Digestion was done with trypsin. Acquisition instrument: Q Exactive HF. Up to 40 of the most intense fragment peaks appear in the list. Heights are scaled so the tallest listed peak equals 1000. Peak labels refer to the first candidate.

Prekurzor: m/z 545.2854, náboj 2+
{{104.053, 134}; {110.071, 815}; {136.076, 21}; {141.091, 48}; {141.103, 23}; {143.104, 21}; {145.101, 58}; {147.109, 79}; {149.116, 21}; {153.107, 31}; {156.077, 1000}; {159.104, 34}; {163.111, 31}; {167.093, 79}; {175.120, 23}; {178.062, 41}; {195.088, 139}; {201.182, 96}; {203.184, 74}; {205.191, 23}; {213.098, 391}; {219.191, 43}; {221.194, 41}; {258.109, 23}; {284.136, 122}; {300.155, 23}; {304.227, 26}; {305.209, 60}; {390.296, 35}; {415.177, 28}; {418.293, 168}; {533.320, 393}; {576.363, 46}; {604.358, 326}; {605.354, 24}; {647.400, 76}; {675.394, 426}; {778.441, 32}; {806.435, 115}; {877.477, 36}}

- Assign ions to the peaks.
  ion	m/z
y1	156.08
y2	213.10
y3	284.14
y4	415.18
b1	418.29
b2	533.32
b3	604.36
b4	675.39
b5	806.44
b6	877.48
y2-H2O	195.09
a1	390.30
a3	576.36
a4	647.40
a5	778.44
internal DAA	258.11
imm. M	104.05
imm. H	110.07

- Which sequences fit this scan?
  (itraq8)-LDAAMAGH 99%

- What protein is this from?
  Vitronectin (VTN, A0A8C2RZH5), residues 387 to 394 (shared; other genes: 1).

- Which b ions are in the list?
  b1, b2, b3, b4, b5 and b6.